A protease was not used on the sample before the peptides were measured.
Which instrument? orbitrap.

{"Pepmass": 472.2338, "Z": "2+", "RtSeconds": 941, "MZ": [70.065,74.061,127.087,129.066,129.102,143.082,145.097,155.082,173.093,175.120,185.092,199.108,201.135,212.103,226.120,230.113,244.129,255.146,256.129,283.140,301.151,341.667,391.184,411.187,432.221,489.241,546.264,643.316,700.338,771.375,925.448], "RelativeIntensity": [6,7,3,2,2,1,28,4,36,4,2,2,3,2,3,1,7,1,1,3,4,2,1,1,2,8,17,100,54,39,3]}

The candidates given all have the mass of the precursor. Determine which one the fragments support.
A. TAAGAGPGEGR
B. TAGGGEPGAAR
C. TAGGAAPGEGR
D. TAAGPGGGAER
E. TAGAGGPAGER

Option D, TAAGPGGGAER. Compare the matched b and y ions: 7 for A, 4 for B, 4 for C, 10 for D and 7 for E.

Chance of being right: 99%
Fragment matches: imm(P) (70.065) | a1 (74.061) | internal AG (129.066) | internal AA (143.082) | a2 (145.097) | b2-H2O (155.082) | b2 (173.093) | y1 (175.120) | internal GPG (212.103) | b3-H2O (226.120) | b3 (244.129) | b4-H2O (283.140) | b4 (301.151) | y8-H2O++ (341.667) | y4 (432.221) | y5 (489.241) | y6 (546.264) | y7 (643.316) | y8 (700.338) | y9 (771.375)